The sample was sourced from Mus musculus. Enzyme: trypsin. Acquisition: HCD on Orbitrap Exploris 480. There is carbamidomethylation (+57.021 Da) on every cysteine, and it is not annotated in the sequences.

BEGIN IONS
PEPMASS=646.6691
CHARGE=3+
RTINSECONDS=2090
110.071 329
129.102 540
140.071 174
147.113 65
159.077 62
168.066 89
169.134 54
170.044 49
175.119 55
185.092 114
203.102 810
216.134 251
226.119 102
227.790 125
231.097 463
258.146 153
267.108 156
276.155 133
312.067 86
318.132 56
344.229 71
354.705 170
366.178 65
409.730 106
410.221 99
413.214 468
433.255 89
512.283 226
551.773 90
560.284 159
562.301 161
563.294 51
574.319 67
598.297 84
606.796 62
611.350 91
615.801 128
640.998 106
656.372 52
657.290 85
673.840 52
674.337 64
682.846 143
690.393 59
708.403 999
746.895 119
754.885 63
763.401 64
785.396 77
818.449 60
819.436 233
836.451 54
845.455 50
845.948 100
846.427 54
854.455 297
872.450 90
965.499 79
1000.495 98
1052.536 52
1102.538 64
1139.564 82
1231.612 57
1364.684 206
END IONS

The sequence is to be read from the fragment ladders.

With a charge of 3+, the precursor at m/z 646.6691 amounts to 1936.985 Da as a neutral molecule.

y ions read from the C-terminal end; the starting point is water plus a proton (19.018):
y1 147.113: +128.095 = K
y2 276.155: +129.042 = E
y3 413.214: +137.059 = H
y4 512.283: +99.069 = V
y5 611.350: +99.067 = V
y6 708.403: +97.053 = P
y8 965.499: +257.096 = a gap that may be C(+57.02) + P, or E + Q (this step gives no order)
y9 1052.536: +87.037 = S
y10 1139.564: +87.028 = S
y12 1364.684: +225.120 = a gap that may be P + Q (this step gives no order)
Delta mass, final y ion to intact peptide (MH+): 573.31 = residues not identified by this step

Here is the b series, read from the N-terminus and starting from a proton (1.007):
b2 231.097: +230.090 = a gap that may be E + T, or M + V (this step gives no order)
b3 318.132: +87.035 = S
b5 574.319: +256.187 = a gap consistent with K + K
b ion 1102.538: +528.219 = residues not identified by this step

Given the precursor mass, the b ion at 1102.538 and the y ion at 965.499 break bonds that are 129.04 apart: E
Given the precursor mass, the b ion at 1102.538 and the y ion at 708.403 break bonds that are 128.06 apart: Q

So far the sequence reads <gap 230.090>S<gap 256.187><gap 225.120>SSEQPVVHEK, with masses in place of the unread parts.

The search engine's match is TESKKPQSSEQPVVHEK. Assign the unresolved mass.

Gap 230.090 -> TE (230.090)
Gap 256.187 -> KK (256.190)
Gap 225.120 -> PQ (225.111)
Total: 1936.985 Da calculated, 1936.985 Da from the precursor.

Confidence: very high
Matched peaks:
110.071,imm. H
129.102,y1-H2O
147.113,y1
203.102,a2
216.134,internal-SK
226.119,internal-PQ
231.097,b2
258.146,y2-H2O
267.108,internal-HE
276.155,y2
318.132,b3
344.229,internal-SKK
354.705,y6(2+)
366.178,internal-VHE
409.730,y7-H2O(2+)
410.221,y7-NH3(2+)
413.214,y3
433.255,internal-PVVH
512.283,y4
551.773,b10(2+)
562.301,internal-PVVHE
574.319,b5
606.796,b11-H2O(2+)
611.350,y5
615.801,b11(2+)
640.998,precursor-NH3(3+)
673.840,y12-H2O(2+)
674.337,y12-NH3(2+)
682.846,y12(2+)
690.393,y6-H2O
708.403,y6
746.895,y13(2+)
754.885,b14-NH3(2+)
763.401,b14(2+)
818.449,y7-H2O
819.436,y7-NH3
845.455,y15-H2O(2+)
845.948,y15-NH3(2+)
854.455,y15(2+)
965.499,y8
1052.536,y9
1102.538,b10
1139.564,y10
1364.684,y12